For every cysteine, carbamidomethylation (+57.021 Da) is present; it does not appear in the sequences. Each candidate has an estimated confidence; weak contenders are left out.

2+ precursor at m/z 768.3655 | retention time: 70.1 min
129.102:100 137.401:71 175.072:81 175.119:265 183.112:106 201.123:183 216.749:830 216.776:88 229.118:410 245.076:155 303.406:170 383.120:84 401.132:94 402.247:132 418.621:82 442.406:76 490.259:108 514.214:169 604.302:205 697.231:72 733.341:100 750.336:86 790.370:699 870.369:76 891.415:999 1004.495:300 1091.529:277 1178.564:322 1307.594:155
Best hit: IDESSLTGESDQVR
Conf.: 0.99
Precursor error: +3.5 ppm
Share of listed intensity explained: 69%
Bond coverage: 10 of 13
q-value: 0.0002
Source protein: Plasma membrane calcium-transporting ATPase 2 (ATP2B2, Q01814)
Organism: Homo sapiens
Order taken from the database: I1-D2, S10-D11, Q12-V13
Assignments: 175.07 -> int SS | 175.12 -> y1 | 201.12 -> a2 | 229.12 -> b2 | 245.08 -> int DE | 402.25 -> y3 | 514.21 -> b5-H2O | 604.30 -> y5 | 733.34 -> y6 | 790.37 -> y7 | 891.42 -> y8 | 1004.50 -> y9 | 1091.53 -> y10 | 1178.56 -> y11 | 1307.59 -> y12

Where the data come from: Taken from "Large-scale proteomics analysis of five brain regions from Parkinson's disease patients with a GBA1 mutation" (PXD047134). Sampled organism(s): Homo sapiens. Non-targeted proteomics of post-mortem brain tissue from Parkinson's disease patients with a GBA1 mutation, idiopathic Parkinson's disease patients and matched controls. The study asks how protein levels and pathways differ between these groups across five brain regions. The sample: material: brain tissue; clinical group: idiopathic Parkinson's disease. Proteins were proteolysed with trypsin. Run on Q Exactive HF, fragmented with HCD.